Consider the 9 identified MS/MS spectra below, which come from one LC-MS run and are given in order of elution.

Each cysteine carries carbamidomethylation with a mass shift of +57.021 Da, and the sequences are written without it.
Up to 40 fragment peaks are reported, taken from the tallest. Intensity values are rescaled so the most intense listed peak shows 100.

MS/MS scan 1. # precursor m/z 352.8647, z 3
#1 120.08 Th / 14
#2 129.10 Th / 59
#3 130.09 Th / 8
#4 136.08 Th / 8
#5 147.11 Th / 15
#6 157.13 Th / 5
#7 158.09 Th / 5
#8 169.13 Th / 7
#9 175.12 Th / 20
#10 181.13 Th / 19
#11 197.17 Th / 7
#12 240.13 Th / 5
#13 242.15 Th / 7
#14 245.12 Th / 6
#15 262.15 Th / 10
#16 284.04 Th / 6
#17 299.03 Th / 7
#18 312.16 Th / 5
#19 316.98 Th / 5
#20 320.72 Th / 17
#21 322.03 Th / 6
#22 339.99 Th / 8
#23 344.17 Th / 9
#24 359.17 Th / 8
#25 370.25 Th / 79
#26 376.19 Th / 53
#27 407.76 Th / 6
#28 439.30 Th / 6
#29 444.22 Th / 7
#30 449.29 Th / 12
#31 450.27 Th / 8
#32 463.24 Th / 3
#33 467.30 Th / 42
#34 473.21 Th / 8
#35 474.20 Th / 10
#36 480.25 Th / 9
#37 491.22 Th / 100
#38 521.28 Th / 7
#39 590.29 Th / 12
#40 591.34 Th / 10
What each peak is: 175.12 y1 +R, 262.15 y2 +S, 376.19 y3 +N, 491.22 y4 +D, 590.29 y5 +V, 344.17 y6^2 +P, 370.25 b3 +KQL, 467.30 b4 +P, 158.09 y1-17, 245.12 y2-17, 359.17 y3-17, 473.21 y4-18, 474.20 y4-17, 240.13 b2-17, 120.08 b2-18^2, 449.29 b4-18, 450.27 b4-17, 439.30 a4, 242.15 QL internal, 312.16 PVD internal
Best hit: KQLPVDNSR (99%)

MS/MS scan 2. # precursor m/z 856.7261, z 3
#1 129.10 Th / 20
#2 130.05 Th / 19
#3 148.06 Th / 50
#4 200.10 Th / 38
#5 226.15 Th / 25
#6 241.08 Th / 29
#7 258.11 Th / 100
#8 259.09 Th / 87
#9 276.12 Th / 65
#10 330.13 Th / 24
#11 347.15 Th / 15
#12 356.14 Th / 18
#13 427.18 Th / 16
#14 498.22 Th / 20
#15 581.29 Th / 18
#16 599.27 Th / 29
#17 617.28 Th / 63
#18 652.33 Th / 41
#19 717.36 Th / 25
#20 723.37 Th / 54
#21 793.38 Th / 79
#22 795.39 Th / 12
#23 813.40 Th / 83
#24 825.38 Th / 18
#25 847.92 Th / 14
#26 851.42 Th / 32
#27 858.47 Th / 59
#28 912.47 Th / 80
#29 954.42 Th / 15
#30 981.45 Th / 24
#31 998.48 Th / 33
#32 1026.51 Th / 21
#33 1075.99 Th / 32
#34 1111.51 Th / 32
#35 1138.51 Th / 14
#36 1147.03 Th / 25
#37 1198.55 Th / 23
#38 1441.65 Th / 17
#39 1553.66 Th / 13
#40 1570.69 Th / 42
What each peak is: 148.06 y1 +E, 276.12 y2 +Q, 347.15 y3 +A, 998.48 y9, 617.28 b5, 813.40 b7 +PV, 912.47 b8 +V, 1026.51 b9 +N, 1198.55 b11 +GD, 1441.65 b14 +GGE, 1570.69 b15 +E, 1075.99 b20^2, 1111.51 b21^2 +A, 1147.03 b22^2 +A, 130.05 y1-18, 258.11 y2-18, 259.09 y2-17, 330.13 y3-17, 981.45 y9-17, 498.22 b4-18, 599.27 b5-18, 795.39 b7-18, 1553.66 b15-17, 825.38 b16-18^2, 1138.51 b22-17^2, 200.10 AQ internal, 226.15 PK internal, 356.14 EEP internal, 427.18 PEEA internal, 581.29 PKPEE internal, 652.33 PKPEEA internal
Best hit: KEEETPVVNGDGGEEPKPEEAAQE (90%)

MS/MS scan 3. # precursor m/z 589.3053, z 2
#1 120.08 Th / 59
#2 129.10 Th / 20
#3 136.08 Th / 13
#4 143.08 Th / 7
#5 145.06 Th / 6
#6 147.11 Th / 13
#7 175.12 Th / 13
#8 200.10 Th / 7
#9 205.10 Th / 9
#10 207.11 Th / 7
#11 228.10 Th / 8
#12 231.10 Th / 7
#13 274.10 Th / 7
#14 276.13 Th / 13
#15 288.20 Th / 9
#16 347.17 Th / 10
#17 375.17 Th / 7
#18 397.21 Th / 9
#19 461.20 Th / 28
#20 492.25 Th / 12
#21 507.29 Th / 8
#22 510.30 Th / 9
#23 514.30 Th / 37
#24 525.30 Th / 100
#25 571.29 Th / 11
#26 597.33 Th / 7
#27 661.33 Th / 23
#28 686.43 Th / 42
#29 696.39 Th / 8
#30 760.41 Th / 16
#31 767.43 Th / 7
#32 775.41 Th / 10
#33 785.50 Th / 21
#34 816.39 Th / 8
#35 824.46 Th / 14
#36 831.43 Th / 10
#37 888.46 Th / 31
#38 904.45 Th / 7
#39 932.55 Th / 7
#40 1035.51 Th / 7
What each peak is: 147.11 y1 +K, 514.30 y5, 661.33 y6 +M[+15.9949], 760.41 y7 +V, 831.43 y8 +A, 888.46 y9 +G, 1035.51 y10 +F, 143.08 b2 +AA, 347.17 b4 +FG, 129.10 y1-18, 597.33 y6-64, 767.43 y8-64, 824.46 y9-64, 276.13 AFG internal, 375.17 GAVM[+15.9949] internal, 120.08 F immonium
Best hit: AAFGAVM[+15.9949]PQAAK (99%)

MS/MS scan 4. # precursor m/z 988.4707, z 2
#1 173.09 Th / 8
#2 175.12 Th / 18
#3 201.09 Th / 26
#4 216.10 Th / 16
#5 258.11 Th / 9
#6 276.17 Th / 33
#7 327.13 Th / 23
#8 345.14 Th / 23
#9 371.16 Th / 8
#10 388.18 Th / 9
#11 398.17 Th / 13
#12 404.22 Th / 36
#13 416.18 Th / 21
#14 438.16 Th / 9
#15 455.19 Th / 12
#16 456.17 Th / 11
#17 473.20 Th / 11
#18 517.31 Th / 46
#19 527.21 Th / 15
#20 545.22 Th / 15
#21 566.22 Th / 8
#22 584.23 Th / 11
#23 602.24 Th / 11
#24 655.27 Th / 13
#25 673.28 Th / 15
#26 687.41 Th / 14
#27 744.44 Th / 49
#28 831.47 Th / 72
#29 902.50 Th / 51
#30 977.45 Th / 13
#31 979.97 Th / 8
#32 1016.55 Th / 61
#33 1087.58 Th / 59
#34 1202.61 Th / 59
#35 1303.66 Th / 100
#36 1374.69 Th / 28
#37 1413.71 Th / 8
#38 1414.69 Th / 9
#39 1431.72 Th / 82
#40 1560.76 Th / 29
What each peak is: 175.12 y1 +R, 276.17 y2 +T, 404.22 y3 +Q, 517.31 y4 +L, 687.41 y6 +GI, 744.44 y7 +G, 831.47 y8 +S, 902.50 y9 +A, 1016.55 y10 +N, 1087.58 y11 +A, 1202.61 y12 +D, 1303.66 y13 +T, 1374.69 y14 +A, 1431.72 y15 +G, 1560.76 y16 +E, 201.09 b2 +AE, 345.14 b4 +SG, 416.18 b5 +A, 545.22 b6 +E, 602.24 b7 +G, 673.28 b8 +A, 1413.71 y15-18, 1414.69 y15-17, 327.13 b4-18, 398.17 b5-18, 527.21 b6-18, 584.23 b7-18, 655.27 b8-18, 173.09 a2, 388.18 a5, 216.10 SGA internal, 258.11 GAE internal
Best hit: AESGAEGATDANASGGILQTR (98%)

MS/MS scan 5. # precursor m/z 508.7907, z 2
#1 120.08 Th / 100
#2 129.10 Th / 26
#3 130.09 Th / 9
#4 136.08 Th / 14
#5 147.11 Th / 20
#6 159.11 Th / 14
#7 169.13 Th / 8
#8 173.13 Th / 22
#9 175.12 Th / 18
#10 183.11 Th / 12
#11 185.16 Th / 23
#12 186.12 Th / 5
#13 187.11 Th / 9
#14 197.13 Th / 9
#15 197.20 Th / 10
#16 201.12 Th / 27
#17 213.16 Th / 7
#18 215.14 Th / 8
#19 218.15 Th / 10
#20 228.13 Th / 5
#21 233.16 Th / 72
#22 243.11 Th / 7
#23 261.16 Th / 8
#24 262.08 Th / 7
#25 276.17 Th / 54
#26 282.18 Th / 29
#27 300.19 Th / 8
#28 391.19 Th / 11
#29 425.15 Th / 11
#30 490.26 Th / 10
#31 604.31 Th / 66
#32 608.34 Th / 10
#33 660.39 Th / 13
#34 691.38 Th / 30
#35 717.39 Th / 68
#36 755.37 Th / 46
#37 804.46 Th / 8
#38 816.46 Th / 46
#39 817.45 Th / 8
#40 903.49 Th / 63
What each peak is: 175.12 y1 +R, 276.17 y2 +T, 391.19 y3 +D, 490.26 y4 +V, 604.31 y5 +N, 717.39 y6 +I, 816.46 y7 +V, 903.49 y8 +S, 201.12 b2 +IS, 300.19 b3 +V, 183.11 b2-18, 282.18 b3-18, 173.13 a2, 159.11 SV-28 internal, 185.16 VI-28 internal, 187.11 SV internal, 213.16 VI internal, 228.13 IN internal
Best hit: ISVINVDTR (99%)

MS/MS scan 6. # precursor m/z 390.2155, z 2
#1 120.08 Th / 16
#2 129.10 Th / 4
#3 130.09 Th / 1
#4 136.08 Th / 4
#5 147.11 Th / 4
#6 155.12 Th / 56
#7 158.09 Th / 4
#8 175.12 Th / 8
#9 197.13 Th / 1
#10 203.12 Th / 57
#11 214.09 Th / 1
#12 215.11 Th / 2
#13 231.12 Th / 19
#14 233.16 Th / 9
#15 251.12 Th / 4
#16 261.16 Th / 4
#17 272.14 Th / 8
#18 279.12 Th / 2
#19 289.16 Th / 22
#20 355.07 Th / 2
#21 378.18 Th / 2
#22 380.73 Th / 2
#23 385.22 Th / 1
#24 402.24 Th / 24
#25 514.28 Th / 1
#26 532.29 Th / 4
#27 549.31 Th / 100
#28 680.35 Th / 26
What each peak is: 175.12 y1 +R, 402.24 y4 +AVG, 549.31 y5 +F, 680.35 y6 +M, 231.12 b2 +VM, 378.18 b3 +F, 158.09 y1-17, 215.11 y2-17, 385.22 y4-17, 532.29 y5-17, 203.12 a2, 251.12 MF-28 internal, 279.12 MF internal, 120.08 F immonium
Best hit: VMFAVGR (90%)

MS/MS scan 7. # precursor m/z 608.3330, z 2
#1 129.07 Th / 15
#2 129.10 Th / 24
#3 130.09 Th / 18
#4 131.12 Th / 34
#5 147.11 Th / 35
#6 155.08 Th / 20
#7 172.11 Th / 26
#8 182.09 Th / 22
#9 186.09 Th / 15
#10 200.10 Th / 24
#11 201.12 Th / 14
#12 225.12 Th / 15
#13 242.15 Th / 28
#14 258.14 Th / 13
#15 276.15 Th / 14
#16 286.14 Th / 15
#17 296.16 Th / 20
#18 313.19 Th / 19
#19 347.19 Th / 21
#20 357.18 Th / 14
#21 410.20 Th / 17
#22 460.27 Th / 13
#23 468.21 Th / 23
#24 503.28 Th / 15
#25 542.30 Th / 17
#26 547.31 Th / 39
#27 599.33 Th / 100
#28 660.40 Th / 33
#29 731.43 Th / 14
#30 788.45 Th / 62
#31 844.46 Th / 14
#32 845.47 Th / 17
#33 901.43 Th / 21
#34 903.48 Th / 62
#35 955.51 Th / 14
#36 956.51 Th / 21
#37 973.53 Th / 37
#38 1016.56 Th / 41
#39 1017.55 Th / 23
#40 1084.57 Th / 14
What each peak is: 147.11 y1 +K, 276.15 y2 +E, 347.19 y3 +A, 460.27 y4 +L, 547.31 y5 +S, 660.40 y6 +I, 731.43 y7 +A, 788.45 y8 +G, 903.48 y9 +D, 1016.56 y10 +L, 200.10 b2 +QA, 313.19 b3 +L, 129.10 y1-18, 130.09 y1-17, 258.14 y2-18, 182.09 b2-18, 296.16 b3-17, 410.20 b4-18, 468.21 b5-17, 172.11 a2, 599.33 prec-18^2, 129.07 GA internal, 201.12 IS internal, 242.15 GAI internal, 286.14 LDG internal, 357.18 ALDG internal
Best hit: QALDGAISLAEK (99%)

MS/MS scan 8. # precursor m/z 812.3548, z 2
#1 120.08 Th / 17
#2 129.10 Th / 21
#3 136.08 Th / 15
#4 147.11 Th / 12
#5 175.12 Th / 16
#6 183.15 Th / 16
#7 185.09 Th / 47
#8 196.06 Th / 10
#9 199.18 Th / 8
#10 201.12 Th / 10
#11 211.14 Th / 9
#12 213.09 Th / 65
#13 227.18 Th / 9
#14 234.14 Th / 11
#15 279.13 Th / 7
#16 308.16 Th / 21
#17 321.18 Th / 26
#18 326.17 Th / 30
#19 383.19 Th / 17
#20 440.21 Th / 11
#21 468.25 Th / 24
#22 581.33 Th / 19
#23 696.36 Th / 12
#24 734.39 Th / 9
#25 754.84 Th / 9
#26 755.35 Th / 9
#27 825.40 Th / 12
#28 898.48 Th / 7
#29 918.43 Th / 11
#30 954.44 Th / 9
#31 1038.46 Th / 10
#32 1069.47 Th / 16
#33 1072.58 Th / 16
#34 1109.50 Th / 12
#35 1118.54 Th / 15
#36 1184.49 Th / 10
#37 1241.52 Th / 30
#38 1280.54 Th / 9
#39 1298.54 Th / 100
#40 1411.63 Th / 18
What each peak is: 147.11 y1 +K, 234.14 y2 +S, 321.18 y3 +S, 468.25 y4 +F, 581.33 y5 +L, 696.36 y6 +D, 825.40 y7 +E, 954.44 y8 +E, 1069.47 y9 +D, 1184.49 y10 +D, 1241.52 y11 +G, 1298.54 y12 +G, 1411.63 y13 +L, 754.84 y14^2 +P, 213.09 b2 +DP, 326.17 b3 +L, 383.19 b4 +G, 440.21 b5 +G, 129.10 y1-18, 308.16 b3-18, 185.09 a2, 183.15 PL-28 internal, 211.14 PL internal, 120.08 F immonium, 755.35 y14^2 isotope
Best hit: DPLGGDDEEDLFSSK (99%)

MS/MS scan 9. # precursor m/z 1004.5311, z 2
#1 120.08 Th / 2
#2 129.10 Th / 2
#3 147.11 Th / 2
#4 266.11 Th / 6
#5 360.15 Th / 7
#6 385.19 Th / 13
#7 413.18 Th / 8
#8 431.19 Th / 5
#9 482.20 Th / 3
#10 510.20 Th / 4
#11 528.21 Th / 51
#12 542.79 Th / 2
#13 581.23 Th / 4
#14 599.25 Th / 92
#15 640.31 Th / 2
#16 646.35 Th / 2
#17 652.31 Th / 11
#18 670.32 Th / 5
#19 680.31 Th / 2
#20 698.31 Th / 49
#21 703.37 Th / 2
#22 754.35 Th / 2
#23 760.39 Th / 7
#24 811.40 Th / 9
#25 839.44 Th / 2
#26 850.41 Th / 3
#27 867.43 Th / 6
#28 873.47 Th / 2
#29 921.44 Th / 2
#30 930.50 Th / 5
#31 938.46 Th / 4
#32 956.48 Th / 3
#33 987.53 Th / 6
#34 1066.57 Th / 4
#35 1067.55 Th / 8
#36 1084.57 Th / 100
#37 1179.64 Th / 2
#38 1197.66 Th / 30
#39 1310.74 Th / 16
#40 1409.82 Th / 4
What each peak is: 147.11 y1 +K, 646.35 y6, 703.37 y7 +G, 760.39 y8 +G, 873.47 y9 +L, 930.50 y10 +G, 987.53 y11 +G, 1084.57 y12 +P, 542.79 y12^2, 1197.66 y13 +L, 1310.74 y14 +I, 1409.82 y15 +V, 266.11 b3 +[-17.0265]-QGP, 413.18 b4 +F, 528.21 b5 +D, 599.25 b6 +A, 698.31 b7 +V, 811.40 b8 +I, 129.10 y1-18, 1066.57 y12-18, 1067.55 y12-17, 1179.64 y13-18, 510.20 b5-18, 581.23 b6-18, 680.31 b7-18, 385.19 a4, 670.32 a7, 360.15 PFD internal, 431.19 PFDA internal, 120.08 F immonium
Best hit: [-17.0265]-QGPFDAVILPGGLGGSNNLAK (99%)

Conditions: Digest: trypsin. Precursor fragmentation: HCD.